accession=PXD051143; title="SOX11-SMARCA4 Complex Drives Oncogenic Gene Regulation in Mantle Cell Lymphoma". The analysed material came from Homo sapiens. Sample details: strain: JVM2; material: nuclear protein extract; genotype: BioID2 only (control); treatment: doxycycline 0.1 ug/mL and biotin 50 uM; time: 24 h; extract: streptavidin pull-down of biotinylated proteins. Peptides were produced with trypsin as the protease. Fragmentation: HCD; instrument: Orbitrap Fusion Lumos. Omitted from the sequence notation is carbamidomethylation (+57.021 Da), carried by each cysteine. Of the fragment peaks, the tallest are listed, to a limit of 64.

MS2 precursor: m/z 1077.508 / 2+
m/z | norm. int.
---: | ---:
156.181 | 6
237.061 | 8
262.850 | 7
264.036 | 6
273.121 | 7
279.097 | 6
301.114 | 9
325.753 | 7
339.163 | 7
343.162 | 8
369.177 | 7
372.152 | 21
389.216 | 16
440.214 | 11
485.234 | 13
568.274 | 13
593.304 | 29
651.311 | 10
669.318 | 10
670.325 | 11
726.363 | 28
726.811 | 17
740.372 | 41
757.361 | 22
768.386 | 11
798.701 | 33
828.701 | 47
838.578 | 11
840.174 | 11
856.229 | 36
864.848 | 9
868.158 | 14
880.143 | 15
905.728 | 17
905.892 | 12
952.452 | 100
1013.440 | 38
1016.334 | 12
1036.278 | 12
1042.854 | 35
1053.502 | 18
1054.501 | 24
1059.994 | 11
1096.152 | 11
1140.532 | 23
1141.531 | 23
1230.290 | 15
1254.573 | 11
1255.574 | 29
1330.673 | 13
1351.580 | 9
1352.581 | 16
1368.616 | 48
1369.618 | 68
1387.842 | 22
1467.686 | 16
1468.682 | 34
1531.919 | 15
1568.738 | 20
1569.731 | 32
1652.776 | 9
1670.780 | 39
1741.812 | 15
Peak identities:
| m/z | ion |
|---|---|
| 389.216 | y4 |
| 593.304 | y6 +GF |
| 740.372 | y7 +F |
| 952.452 | y9 +PD |
| 1053.502 | y10 +T |
| 1140.532 | y11 +S |
| 1254.573 | y12 +N |
| 1368.616 | y13 +N |
| 1467.686 | y14 +V |
| 1568.738 | y15 +T |
| 343.162 | b4 |
| 485.234 | b6 +AA |
| 1351.580 | y13-NH3 |
| 568.274 | b7-H2O |
| 669.318 | b8-H2O |
| 768.386 | b9-H2O |
| 301.114 | int(GGDA) |
| 1054.501 | y10 13C |
| 1141.531 | y11 13C |
| 1369.618 | y13 13C |
| 1569.731 | y15 13C |
Putative IDs:
1. IGGDAATTVNNSTPDFGFGGQK (confidence 0.99)
Formula: C92H140N26O34
Share of listed intensity explained: 43%
Observed mass: 2153.001 Da